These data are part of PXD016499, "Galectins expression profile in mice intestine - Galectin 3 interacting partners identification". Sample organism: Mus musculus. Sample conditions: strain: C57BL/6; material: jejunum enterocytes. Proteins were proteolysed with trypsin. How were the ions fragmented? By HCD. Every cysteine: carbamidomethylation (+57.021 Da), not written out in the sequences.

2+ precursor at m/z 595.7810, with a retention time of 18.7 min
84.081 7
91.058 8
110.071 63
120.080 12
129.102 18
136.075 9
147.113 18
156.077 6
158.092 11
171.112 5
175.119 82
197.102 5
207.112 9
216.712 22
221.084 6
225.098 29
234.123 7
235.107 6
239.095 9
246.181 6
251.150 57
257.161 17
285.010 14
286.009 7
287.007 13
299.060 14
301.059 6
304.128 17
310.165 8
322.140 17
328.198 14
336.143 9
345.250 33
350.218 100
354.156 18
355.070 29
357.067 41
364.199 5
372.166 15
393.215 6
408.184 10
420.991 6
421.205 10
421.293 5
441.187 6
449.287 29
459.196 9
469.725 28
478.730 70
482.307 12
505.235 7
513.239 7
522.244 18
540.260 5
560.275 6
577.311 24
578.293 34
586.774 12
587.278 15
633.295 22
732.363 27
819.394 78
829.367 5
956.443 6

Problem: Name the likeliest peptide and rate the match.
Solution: FSHSVQNSER
Probability: 99%

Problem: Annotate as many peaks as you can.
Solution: 175.12 (y1+); 505.24 (y4+); 633.30 (y5+); 732.36 (y6+); 819.39 (y7+); 956.44 (y8+); 478.73 (y8++); 522.24 (y9++); 235.11 (b2+); 372.17 (b3+); 459.20 (b4+); 158.09 (y1-NH3+); 469.73 (y8-H2O++); 513.24 (y9-H2O++); 354.16 (b3-H2O+); 441.19 (b4-H2O+); 540.26 (b5-H2O+); 207.11 (a2+); 586.77 (parent-H2O++); 197.10 (internal-SH-CO); 225.10 (internal-SH); 110.07 (immonium H); 120.08 (immonium F); 587.28 (parent-H2O++ isotope)